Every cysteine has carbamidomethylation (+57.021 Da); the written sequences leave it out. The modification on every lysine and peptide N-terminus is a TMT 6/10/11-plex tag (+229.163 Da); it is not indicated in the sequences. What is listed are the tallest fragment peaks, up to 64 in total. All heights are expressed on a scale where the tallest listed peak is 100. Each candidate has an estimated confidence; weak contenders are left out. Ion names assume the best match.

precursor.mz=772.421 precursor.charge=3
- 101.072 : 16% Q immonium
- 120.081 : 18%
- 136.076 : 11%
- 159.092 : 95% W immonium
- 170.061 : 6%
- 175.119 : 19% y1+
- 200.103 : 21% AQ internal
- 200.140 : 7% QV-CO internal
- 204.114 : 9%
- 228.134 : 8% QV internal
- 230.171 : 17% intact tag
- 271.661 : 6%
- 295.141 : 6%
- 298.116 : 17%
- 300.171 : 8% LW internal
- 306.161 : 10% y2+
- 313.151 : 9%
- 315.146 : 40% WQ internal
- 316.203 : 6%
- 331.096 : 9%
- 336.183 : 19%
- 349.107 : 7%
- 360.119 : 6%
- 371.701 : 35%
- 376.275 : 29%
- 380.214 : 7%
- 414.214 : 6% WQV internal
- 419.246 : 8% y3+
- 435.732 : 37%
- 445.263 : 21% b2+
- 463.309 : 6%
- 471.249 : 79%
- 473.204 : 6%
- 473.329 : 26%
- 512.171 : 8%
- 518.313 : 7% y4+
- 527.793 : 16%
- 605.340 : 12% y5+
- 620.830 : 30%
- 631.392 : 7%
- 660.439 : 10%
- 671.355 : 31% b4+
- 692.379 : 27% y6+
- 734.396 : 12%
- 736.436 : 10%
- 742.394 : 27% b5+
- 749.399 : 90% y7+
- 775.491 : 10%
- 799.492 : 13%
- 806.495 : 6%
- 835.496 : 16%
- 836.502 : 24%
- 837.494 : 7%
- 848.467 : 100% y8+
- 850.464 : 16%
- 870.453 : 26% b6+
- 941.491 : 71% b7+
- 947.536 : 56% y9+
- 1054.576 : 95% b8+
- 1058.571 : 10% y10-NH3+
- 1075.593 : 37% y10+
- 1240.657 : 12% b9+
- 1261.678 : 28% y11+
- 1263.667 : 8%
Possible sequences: {"TNPEAQALWQVVGSSVIMR": 0.99}
PTMs: only the fixed ones
Molecular formula: C99[13C]4H168N27[15N]O30S
Share of listed intensity explained: 62%
Cleavages seen: 16 of 18
Measured neutral mass: 2314.241 Da
Residues whose order the peaks leave open: T1-N2, P3-E4

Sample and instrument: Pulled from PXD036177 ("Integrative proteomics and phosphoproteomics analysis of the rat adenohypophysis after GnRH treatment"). The sample was taken from Rattus norvegicus. Experimental condition: material: adenohypophysis; multiplexed conditions: negative control and GnRH (gonadorelin) treated. Protease for the digest: trypsin. The spectra come from Q Exactive HF, and fragmentation was by HCD.